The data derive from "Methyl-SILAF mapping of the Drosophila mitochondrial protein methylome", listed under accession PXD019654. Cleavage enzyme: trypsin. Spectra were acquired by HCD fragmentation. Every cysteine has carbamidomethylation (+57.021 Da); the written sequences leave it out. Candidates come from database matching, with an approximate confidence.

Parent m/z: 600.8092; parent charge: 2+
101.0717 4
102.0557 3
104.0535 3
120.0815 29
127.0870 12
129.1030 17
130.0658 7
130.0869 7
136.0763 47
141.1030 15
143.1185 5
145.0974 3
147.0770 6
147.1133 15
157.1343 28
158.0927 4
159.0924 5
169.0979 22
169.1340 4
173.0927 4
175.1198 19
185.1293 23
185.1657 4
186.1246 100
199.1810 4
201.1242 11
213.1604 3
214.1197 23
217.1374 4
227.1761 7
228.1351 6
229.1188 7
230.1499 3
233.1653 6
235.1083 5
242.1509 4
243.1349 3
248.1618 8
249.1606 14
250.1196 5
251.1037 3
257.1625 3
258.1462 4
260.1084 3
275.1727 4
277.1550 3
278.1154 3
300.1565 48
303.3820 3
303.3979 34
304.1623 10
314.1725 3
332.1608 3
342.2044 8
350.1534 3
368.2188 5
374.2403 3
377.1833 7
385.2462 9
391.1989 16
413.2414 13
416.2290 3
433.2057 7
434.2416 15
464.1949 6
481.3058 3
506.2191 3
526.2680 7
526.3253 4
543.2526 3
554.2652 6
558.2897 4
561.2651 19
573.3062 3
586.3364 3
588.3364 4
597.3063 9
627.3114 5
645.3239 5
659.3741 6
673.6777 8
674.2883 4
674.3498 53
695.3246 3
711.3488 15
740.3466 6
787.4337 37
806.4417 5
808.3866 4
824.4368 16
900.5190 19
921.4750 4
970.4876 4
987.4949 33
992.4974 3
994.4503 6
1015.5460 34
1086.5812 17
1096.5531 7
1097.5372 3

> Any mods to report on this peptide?
No modification to report.

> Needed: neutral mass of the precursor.
First m/z − 1.00728, then × 2: 1199.604 Da.

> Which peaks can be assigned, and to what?
m/z 147.11: y1+ +K
m/z 248.16: y2+ +T
m/z 434.24: y3+ +W
m/z 597.31: y4+ +Y
m/z 711.35: y5+ +N
m/z 824.44: y6+ +I
m/z 987.49: y7+ +Y
m/z 214.12: b2+ +NV
m/z 377.18: b3+ +Y
m/z 129.10: y1-H2O+
m/z 130.09: y1-NH3+
m/z 230.15: y2-H2O+
m/z 416.23: y3-H2O+
m/z 186.12: a2+
m/z 391.20: int YIN
m/z 464.19: int NYW
m/z 554.27: int YINY
m/z 136.08: imm(Y)
m/z 159.09: imm(W)

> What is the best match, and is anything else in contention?
NVYINYWTK (99%)
Another precursor seems to contribute: LADLLLQEER [z=2] - y1+ 175.12, b2+ 185.13, b3+ 300.16, y2+ 304.16, b4+ 413.24, y3+ 433.21, b5+ 526.33, y4+ 561.27, y5+ 674.35, y6+ 787.43, y7+ 900.52, y8+ 1015.55, y9+ 1086.58